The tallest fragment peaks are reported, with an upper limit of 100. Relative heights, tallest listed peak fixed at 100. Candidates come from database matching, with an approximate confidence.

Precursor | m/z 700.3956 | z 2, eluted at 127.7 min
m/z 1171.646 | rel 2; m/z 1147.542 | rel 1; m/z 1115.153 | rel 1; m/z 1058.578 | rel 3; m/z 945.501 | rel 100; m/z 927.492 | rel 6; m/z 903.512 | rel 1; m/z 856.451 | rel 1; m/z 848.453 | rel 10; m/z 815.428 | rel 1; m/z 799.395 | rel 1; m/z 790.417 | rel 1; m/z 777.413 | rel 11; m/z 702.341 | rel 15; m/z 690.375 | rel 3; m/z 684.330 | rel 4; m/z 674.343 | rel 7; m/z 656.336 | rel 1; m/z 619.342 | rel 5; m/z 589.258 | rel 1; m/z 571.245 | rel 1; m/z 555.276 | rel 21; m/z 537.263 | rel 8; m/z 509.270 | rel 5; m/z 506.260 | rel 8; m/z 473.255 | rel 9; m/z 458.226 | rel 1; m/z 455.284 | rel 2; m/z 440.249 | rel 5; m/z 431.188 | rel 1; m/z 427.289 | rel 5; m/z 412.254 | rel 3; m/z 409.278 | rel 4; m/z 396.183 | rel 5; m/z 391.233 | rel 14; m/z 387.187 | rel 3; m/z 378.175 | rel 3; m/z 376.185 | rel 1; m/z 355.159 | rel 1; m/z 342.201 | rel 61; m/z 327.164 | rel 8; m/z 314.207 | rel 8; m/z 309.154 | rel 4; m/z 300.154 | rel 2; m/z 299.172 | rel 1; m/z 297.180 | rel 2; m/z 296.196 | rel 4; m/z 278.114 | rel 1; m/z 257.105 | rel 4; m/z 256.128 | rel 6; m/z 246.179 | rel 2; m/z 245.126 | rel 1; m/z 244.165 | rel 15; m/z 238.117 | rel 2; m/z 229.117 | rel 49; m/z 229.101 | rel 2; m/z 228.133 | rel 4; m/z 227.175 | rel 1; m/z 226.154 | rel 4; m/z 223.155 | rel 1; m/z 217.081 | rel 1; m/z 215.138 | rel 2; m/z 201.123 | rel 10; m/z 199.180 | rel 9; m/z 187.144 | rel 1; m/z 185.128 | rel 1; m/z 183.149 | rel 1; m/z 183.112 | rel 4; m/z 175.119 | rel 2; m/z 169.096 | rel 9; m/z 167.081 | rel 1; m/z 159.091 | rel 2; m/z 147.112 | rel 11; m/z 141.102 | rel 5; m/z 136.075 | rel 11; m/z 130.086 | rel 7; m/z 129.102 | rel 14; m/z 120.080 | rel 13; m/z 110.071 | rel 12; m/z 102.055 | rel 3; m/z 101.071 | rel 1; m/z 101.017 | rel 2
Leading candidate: LDLIPASALDFPK
ID confidence: secure, 99%
Theoretical neutral mass: 1398.7759 Da | Precursor mass error: +0.6 ppm | Species: Mytilus edulis
Peak identities: 147.112 (y1), 244.165 (y2), 391.233 (y3), 506.260 (y4), 619.342 (y5), 690.375 (y6), 777.413 (y7), 848.453 (y8), 945.501 (y9), 473.255 (y9++), 1058.578 (y10), 229.117 (b2), 342.201 (b3), 455.284 (b4), 129.102 (y1-H2O), 130.086 (y1-NH3), 226.154 (y2-H2O), 927.492 (y9-H2O), 201.123 (a2), 314.207 (a3), 427.289 (a4), 141.102 (int PA-CO), 169.096 (int PA), 185.128 (int AL), 199.180 (int LI-CO), 227.175 (int LI), 238.117 (int PAS-H2O), 245.126 (int FP), 256.128 (int PAS), 300.154 (int ALD), 327.164 (int PASA), 376.185 (int LDF), 387.187 (int SALD), 440.249 (int PASAL), 555.276 (int PASALD), 120.080 (F immonium)

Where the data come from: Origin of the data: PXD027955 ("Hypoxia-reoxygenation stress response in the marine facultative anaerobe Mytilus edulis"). The sample is from Mytilus edulis. Experimental condition: material: digestive gland mitochondria; extract: phosphoprotein enrichment; treatment: normoxic control. Digestion was done with trypsin. Run on Q Exactive.